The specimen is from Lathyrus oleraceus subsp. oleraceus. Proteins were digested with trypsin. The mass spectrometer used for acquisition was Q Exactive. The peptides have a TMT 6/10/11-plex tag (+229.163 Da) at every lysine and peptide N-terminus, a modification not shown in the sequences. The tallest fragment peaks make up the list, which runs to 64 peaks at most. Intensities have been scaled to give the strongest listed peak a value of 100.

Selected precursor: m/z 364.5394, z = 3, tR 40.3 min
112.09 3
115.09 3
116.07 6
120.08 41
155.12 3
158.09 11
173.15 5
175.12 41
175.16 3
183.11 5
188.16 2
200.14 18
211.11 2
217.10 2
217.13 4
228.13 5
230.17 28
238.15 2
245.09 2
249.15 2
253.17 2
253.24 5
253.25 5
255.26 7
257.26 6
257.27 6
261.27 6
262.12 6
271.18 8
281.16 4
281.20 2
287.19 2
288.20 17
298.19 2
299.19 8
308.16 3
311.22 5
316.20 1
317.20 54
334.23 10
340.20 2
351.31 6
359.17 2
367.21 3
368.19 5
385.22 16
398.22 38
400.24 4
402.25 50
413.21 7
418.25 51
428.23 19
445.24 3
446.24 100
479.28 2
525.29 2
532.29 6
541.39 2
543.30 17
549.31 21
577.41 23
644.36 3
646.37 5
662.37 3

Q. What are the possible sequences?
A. SEPFNLR
Match probability: 99%

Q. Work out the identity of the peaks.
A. imm. R-NH3 at 112.09; imm. F at 120.08; y1-NH3 at 158.09; y1 at 175.12; internal-NL-CO at 200.14; internal-NL at 228.13; whole tag at 230.17; internal-FN at 262.12; y2-NH3 at 271.18; y2 at 288.20; b1 at 317.20; internal-PFN at 359.17; y3-NH3 at 385.22; y3 at 402.25; a2 at 418.25; b2-H2O at 428.23; b2 at 446.24; b3-H2O at 525.29; y4-NH3 at 532.29; b3 at 543.30; y4 at 549.31; y5 at 646.37

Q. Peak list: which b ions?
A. b1, b2 and b3.

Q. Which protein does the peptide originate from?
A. Vicilin (P13918, Pisum sativum), residues 251 to 257 (not unique: other genes encoding it, 7).

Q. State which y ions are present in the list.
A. y1, y2, y3, y4 and y5.